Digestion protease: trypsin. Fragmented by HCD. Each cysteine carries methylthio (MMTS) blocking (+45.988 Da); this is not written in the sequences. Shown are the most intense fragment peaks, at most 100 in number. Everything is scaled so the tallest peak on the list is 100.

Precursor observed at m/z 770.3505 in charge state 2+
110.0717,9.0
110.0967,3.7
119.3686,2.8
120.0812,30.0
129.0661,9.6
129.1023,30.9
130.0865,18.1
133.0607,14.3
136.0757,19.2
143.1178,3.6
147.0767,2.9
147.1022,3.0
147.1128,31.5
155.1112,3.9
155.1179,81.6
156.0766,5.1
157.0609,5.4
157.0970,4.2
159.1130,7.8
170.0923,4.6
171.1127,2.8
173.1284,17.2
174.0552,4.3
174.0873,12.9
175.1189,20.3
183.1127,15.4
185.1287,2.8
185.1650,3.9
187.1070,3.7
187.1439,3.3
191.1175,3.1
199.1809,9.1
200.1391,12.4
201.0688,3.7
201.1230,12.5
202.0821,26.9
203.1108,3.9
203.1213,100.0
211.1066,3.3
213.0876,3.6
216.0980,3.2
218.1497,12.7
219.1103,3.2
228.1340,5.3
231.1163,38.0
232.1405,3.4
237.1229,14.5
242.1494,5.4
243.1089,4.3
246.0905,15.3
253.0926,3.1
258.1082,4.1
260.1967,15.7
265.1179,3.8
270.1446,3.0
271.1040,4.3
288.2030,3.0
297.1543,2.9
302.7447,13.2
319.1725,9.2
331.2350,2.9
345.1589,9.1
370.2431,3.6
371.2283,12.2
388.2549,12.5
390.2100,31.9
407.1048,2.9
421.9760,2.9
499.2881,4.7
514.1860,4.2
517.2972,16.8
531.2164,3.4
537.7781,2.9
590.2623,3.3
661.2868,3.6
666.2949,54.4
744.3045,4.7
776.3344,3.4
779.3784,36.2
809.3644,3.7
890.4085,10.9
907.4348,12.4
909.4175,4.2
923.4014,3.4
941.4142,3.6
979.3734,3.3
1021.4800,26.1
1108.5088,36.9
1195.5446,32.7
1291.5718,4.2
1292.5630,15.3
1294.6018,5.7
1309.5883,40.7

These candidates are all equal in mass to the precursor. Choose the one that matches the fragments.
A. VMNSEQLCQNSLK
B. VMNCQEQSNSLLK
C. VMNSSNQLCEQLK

Answer: C

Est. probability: 99%
Annotated peaks: a2 (203.1213), y5 (666.2949), y11 (1309.5883), b2 (231.1163), y9 (1108.5088), y6 (779.3784), y10 (1195.5446), y1 (147.1128), y1-18 (129.1023), int(NS) (202.0821), y8 (1021.4800), y1-17 (130.0865), y4 (517.2972), y2 (260.1967), int(MN) (246.0905), y11-17 (1292.5630), int(NS-28) (174.0873), y3 (388.2549), y7 (907.4348), y3-17 (371.2283), y7-17 (890.4085), b3 (345.1589), int(QL) (242.1494), b7-17 (744.3045), y4-18 (499.2881), int(NQ) (243.1089), y11-18 (1291.5718), int(EQ) (258.1082), y3-18 (370.2431), int(CEQ) (407.1048)